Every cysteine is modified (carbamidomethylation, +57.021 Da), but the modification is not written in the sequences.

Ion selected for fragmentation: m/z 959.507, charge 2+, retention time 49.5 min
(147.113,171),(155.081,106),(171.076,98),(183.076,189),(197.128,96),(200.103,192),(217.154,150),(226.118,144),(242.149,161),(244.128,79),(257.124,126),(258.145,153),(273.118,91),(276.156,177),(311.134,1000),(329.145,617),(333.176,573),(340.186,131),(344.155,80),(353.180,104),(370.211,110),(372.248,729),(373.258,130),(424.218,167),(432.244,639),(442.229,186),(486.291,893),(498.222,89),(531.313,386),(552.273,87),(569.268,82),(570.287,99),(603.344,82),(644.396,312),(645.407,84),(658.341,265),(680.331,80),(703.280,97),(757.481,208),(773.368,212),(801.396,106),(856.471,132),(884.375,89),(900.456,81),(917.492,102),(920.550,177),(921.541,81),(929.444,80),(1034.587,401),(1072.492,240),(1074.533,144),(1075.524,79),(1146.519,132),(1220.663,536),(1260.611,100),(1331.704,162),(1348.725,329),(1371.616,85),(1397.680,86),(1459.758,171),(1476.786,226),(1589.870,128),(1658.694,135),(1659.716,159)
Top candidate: EAQLQQWNYLLVVGEK
How sure: 0.99
Next best: nothing close
Theoretical neutral mass: 1916.9996 Da
Bond coverage: 13 of 15
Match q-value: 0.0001
Source protein: threonine--tRNA ligase (TGGT1_300260, A0A125YPX4)
Position in protein: 777-792
Species: Toxoplasma gondii
Measured neutral mass: 1916.999 Da
Order taken from the database: E1-Q3
Peak labels: 147.11 [y1]; 183.08 [b2-H2O]; 200.10 [internal AQ]; 242.15 [internal QL]; 257.12 [internal QQ]; 258.15 [y2-H2O]; 276.16 [y2]; 311.13 [b3-H2O]; 329.15 [b3]; 333.18 [y3]; 424.22 [b4-H2O]; 432.24 [y4]; 442.23 [b4]; 531.31 [y5]; 552.27 [b5-H2O]; 570.29 [b5]; 644.40 [y6]; 680.33 [b6-H2O]; 757.48 [y7]; 920.55 [y8]; 1034.59 [y9]; 1220.66 [y10]; 1331.70 [y11-NH3]; 1348.73 [y11]; 1459.76 [y12-NH3]; 1476.79 [y12]; 1589.87 [y13]

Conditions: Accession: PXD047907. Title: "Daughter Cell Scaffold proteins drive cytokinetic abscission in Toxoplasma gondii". Species sampled: Toxoplasma gondii GT1. The study characterises Daughter Cell Scaffold proteins (DCS1, DCS2, PP2A-B2/DCS3) needed for cytokinetic abscission in Toxoplasma gondii tachyzoites. HA-tagged auxin-degradable strains and the parental Tir1 strain were used in anti-HA co-immunoprecipitations, with input and bound fractions analysed by mass spectrometry to find interacting partners. The sample: material: tachyzoites. Proteins were digested with trypsin. Run on Q Exactive.